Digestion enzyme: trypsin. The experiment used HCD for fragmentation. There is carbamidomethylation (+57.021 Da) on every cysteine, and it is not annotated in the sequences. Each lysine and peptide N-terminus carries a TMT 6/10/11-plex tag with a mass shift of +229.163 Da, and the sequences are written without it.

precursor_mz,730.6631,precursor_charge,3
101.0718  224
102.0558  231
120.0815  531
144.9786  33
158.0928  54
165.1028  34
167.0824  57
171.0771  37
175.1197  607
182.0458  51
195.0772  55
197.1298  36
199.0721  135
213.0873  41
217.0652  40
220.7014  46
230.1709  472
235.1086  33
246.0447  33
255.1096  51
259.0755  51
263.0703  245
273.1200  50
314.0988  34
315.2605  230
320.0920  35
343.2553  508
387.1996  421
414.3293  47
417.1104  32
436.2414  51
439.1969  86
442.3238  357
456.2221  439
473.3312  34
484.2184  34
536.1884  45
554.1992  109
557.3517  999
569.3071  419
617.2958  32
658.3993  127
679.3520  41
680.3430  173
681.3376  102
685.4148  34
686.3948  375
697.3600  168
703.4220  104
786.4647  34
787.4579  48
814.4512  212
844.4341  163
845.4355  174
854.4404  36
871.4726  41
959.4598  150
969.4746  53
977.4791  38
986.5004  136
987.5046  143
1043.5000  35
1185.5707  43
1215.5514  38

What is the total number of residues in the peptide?
16 residues in total.

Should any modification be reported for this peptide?
Yes, as follows: oxidation on M8 and phosphorylation on S13.

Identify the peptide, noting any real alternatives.
IVDEQGDM(+15.99)DFQIS(+79.97)PDR
Probability correct: 99%
Lower-ranked matches: n/a

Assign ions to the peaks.
- imm Q, 101.0718
- imm E, 102.0558
- imm F, 120.0815
- y1-NH3, 158.0928
- y1, 175.1197
- PD internal, 213.0873
- tag ion, 230.1709
- DM(+15.99) internal, 263.0703
- y2-NH3, 273.1200
- a1, 315.2605
- GDM(+15.99) internal, 320.0920
- b1, 343.2553
- y3, 387.1996
- a2, 414.3293
- b2, 442.3238
- y4-H3PO4, 456.2221
- y4-H2O, 536.1884
- y4, 554.1992
- b3, 557.3517
- y5-H3PO4, 569.3071
- a4, 658.3993
- b4, 686.3948
- y6-H3PO4, 697.3600
- b5, 814.4512
- y7-H3PO4, 844.4341
- y7-H3PO4 iso1, 845.4355
- b6-NH3, 854.4404
- b6, 871.4726
- y8-H3PO4, 959.4598
- b7-NH3, 969.4746
- b7, 986.5004
- b7 iso1, 987.5046

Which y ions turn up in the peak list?
y1, y3 and y4.

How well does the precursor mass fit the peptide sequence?
Error +5.7 ppm vs. calculated m/z 730.6590.